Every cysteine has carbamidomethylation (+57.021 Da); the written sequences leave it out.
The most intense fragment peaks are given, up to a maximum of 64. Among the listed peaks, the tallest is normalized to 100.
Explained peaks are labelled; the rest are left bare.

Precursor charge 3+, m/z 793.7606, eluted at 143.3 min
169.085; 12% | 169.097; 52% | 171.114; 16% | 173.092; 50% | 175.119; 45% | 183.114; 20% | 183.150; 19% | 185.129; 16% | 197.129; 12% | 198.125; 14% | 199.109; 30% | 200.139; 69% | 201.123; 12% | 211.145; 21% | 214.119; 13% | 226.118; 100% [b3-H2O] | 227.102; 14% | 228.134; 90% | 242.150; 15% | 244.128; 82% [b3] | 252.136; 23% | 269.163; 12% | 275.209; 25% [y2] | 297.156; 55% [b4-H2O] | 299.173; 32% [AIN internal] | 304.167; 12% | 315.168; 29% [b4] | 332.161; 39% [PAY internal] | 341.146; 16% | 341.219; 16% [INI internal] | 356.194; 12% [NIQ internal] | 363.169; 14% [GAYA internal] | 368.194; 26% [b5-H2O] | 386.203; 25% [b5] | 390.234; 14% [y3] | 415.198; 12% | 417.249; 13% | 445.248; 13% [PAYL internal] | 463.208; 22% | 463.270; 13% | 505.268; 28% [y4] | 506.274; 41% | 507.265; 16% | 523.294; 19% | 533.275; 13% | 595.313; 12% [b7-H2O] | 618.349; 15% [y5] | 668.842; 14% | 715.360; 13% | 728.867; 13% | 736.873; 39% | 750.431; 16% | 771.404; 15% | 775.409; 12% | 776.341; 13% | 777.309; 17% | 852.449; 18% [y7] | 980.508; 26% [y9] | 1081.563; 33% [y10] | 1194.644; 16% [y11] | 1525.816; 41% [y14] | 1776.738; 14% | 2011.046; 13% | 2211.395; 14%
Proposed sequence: AATAAINIQPAYLTGAYAIDDKK [99%]
Mods: none
Formula: C107H171N27O34
Monoisotopic mass: 2378.2482 Da
Explained intensity: 42%
Cleavage: one end was not made by the enzyme
Stretches of unproven order: A1-T3, I6-Q9, P10-Y12, G15-A16, Y17-A18

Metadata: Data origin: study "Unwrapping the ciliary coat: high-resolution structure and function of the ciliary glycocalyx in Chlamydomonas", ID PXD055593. Taxonomy: Chlamydomonas reinhardtii. The sample: strain: M32; genotype: wild type; material: isolated cilia. Protease for the digest: trypsin. Instrument: Q Exactive HF, HCD.